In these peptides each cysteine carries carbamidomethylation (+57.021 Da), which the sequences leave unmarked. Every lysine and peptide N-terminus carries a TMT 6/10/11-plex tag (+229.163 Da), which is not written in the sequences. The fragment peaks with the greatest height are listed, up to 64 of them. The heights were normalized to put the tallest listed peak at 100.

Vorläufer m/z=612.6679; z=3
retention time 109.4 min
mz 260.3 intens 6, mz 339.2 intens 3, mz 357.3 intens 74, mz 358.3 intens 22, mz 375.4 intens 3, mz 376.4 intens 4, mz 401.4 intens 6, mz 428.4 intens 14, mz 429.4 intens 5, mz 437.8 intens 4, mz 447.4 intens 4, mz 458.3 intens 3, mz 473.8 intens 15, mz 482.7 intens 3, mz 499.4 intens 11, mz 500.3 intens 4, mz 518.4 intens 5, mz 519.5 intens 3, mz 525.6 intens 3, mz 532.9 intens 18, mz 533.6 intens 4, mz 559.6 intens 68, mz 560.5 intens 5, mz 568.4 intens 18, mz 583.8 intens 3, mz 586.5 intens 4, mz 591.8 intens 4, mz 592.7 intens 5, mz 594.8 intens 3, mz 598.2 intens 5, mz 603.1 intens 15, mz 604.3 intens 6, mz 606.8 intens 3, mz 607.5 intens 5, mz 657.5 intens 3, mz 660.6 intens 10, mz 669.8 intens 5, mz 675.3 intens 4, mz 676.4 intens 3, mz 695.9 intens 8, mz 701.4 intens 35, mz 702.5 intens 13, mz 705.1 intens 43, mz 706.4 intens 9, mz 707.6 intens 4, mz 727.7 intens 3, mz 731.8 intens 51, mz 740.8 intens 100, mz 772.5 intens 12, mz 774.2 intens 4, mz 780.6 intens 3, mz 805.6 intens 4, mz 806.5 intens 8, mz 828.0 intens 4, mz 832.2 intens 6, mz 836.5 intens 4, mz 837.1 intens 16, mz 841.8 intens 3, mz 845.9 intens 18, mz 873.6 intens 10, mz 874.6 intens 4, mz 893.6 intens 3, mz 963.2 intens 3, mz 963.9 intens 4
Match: YTIVVSATASDAAPLQ (99%)
Modifications: only the fixed ones; Formula: C79[13C]4H135N18[15N]O27; Share of listed intensity explained: 69%; Bond coverage: 11 of 15; From protein: ATP synthase F(1) complex subunit alpha, mitochondrial (Atp5f1a, Q03265); Position in protein: 271-286; Species: Mus musculus; Precursor neutral mass: 1834.982 Da; Cleavage: one end was not made by the enzyme; Residues whose order the peaks leave open: Y1-I3, S6-A7, S10-D11
Interpreted peaks:
mz 260.3 intens 6 <y2>, mz 339.2 intens 3 <y3-H2O>, mz 357.3 intens 74 <y3>, mz 358.3 intens 22 <y3 iso1>, mz 375.4 intens 3 <none>, mz 376.4 intens 4 <none>, mz 401.4 intens 6 <none>, mz 428.4 intens 14 <y4>, mz 429.4 intens 5 <y4 iso1>, mz 437.8 intens 4 <none>, mz 447.4 intens 4 <none>, mz 458.3 intens 3 <none>, mz 473.8 intens 15 <none>, mz 482.7 intens 3 <none>, mz 499.4 intens 11 <y5>, mz 500.3 intens 4 <y5 iso1>, mz 518.4 intens 5 <none>, mz 519.5 intens 3 <none>, mz 525.6 intens 3 <none>, mz 532.9 intens 18 <b8++>, mz 533.6 intens 4 <none>, mz 559.6 intens 68 <b9-H2O++>, mz 560.5 intens 5 <none>, mz 568.4 intens 18 <b9++>, mz 583.8 intens 3 <none>, mz 586.5 intens 4 <none>, mz 591.8 intens 4 <none>, mz 592.7 intens 5 <none>, mz 594.8 intens 3 <none>, mz 598.2 intens 5 <none>, mz 603.1 intens 15 <b10-H2O++>, mz 604.3 intens 6 <none>, mz 606.8 intens 3 <none>, mz 607.5 intens 5 <b3>, mz 657.5 intens 3 <none>, mz 660.6 intens 10 <b11-H2O++>, mz 669.8 intens 5 <none>, mz 675.3 intens 4 <none>, mz 676.4 intens 3 <none>, mz 695.9 intens 8 <none>, mz 701.4 intens 35 <y7>, mz 702.5 intens 13 <y7 iso1>, mz 705.1 intens 43 <b12++>, mz 706.4 intens 9 <b4>, mz 707.6 intens 4 <b4 iso1>, mz 727.7 intens 3 <none>, mz 731.8 intens 51 <none>, mz 740.8 intens 100 <b13++>, mz 772.5 intens 12 <y8>, mz 774.2 intens 4 <none>, mz 780.6 intens 3 <none>, mz 805.6 intens 4 <b5>, mz 806.5 intens 8 <none>, mz 828.0 intens 4 <none>, mz 832.2 intens 6 <none>, mz 836.5 intens 4 <none>, mz 837.1 intens 16 <none>, mz 841.8 intens 3 <none>, mz 845.9 intens 18 <b15++>, mz 873.6 intens 10 <y9>, mz 874.6 intens 4 <none>, mz 893.6 intens 3 <none>, mz 963.2 intens 3 <none>, mz 963.9 intens 4 <none>

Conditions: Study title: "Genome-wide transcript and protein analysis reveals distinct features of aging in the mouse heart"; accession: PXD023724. Source organism: Mus musculus. Cross-sectional aging study of hearts from genetically diverse Diversity Outbred mice at 6, 12 and 18 months of age, combining transcriptome and TMT proteome data to find age-related changes and genetic loci modulating them. Ten mice of mixed age and sex were labelled per TMT 10-plex batch, and each batch was fractionated. Sample details: strain: Diversity Outbred; material: heart; mixed in run: 10 mice of ages 6, 12 and 18 months, both sexes. Enzymatic digestion was performed using trypsin. Instrument and fragmentation method: Orbitrap Fusion, CID. Expect fragment mass errors of up to 0.5 m/z.